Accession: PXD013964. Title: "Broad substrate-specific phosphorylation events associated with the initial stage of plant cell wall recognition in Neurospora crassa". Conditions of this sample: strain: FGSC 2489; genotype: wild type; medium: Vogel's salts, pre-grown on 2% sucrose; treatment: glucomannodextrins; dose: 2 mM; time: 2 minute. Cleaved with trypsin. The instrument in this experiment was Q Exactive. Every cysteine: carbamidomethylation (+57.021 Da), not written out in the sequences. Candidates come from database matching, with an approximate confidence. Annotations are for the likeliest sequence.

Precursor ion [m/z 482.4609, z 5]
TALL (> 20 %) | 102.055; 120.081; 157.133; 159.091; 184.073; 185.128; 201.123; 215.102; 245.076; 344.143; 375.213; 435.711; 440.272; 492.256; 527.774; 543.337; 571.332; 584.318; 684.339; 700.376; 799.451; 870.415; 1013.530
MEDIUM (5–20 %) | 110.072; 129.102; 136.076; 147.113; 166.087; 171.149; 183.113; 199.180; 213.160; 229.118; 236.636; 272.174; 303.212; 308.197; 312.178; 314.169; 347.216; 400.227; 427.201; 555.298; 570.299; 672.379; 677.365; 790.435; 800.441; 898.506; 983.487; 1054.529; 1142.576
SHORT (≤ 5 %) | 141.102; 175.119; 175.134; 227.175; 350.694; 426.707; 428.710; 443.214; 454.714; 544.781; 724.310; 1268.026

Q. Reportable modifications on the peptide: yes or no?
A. No reportable modification.

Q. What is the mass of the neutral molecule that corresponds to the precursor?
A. By the relation M = (m/z − 1.00728) × 5, M is 2407.268 Da.

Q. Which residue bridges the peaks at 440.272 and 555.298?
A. The residue mass of aspartate (D) is 115.027, which matches the gap of 115.026.

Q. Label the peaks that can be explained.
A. y1 at 147.11, y2 at 303.21, y3 at 440.27, y4 at 555.30, y5 at 684.34, y6 at 870.42, y6(2+) at 435.71, y7 at 983.49, y7(2+) at 492.26, y8 at 1054.53, y8(2+) at 527.77, y9(2+) at 584.32, y14(3+) at 570.30, b3 at 375.21, b4(2+) at 236.64, b5 at 571.33, b6 at 700.38, b6(2+) at 350.69, b7 at 799.45, b7(2+) at 400.23, b8 at 898.51, b9 at 1013.53, b10 at 1142.58, y1-H2O at 129.10, y6-H2O(2+) at 426.71, y6-NH3(2+) at 427.20, a3 at 347.22, a5 at 543.34, a6 at 672.38, int. IA-CO at 157.13, int. IA at 185.13, int. VE-CO at 201.12, int. VI at 213.16, int. VD at 215.10, int. VE at 229.12, int. DE at 245.08, int. VVD at 314.17, int. VDE at 344.14, int. EVVD at 443.21, Imm-E at 102.06, Imm-H at 110.07, Imm-F at 120.08, Imm-W at 159.09

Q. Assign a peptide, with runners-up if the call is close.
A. RFAPVEVVDEVIALWEDHRK, very strong, 99%

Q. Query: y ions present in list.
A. y1, y2, y3, y4, y5, y6, y7, y8, y9 and y14.